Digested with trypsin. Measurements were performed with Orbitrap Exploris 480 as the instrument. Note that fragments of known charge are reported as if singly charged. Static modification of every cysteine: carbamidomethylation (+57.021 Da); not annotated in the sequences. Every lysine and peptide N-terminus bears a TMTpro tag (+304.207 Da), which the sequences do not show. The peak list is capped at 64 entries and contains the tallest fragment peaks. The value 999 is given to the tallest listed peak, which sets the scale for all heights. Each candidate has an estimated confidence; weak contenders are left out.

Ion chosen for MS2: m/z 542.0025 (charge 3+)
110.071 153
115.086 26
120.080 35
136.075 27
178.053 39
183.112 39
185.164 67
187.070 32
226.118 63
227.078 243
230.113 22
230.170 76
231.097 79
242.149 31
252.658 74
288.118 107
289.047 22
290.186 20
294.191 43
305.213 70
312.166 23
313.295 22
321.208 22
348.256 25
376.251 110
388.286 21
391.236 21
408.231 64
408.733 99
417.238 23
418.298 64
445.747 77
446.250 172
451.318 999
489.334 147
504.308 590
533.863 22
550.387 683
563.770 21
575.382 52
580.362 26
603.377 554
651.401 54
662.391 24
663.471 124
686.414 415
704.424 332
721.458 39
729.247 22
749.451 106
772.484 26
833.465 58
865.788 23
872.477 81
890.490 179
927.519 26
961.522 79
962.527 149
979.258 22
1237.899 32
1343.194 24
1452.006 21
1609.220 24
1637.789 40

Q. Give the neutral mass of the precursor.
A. Mass (neutral) 1622.986 Da, computed as (m/z − 1.00728) × 3.

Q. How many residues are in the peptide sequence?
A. Residue count: 10.

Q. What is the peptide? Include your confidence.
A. AQVTEGALVK (confident, 99%)

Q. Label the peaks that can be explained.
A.
| m/z | ion |
|---|---|
| 451.318 | y1 |
| 550.387 | y2 |
| 663.471 | y3 |
| 376.251 | b1 |
| 504.308 | b2 |
| 603.377 | b3 |
| 704.424 | b4 |
| 833.465 | b5 |
| 890.490 | b6 |
| 961.522 | b7 |
| 686.414 | b4-H2O |
| 872.477 | b6-H2O |
| 348.256 | a1 |
| 575.382 | a3 |
| 187.070 | EG internal |
| 231.097 | TE internal |
| 242.149 | GAL internal |
| 288.118 | TEG internal |
| 305.213 | tag ion |

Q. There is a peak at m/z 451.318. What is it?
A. Assignment for m/z 451.318: y1, i.e. the last residue (K), charge 1+.

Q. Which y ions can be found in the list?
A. y1, y2 and y3.

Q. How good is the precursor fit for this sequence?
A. Theoretical m/z 542.0024; mass error +0.3 ppm.

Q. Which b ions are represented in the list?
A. b1, b2, b3, b4, b5, b6 and b7.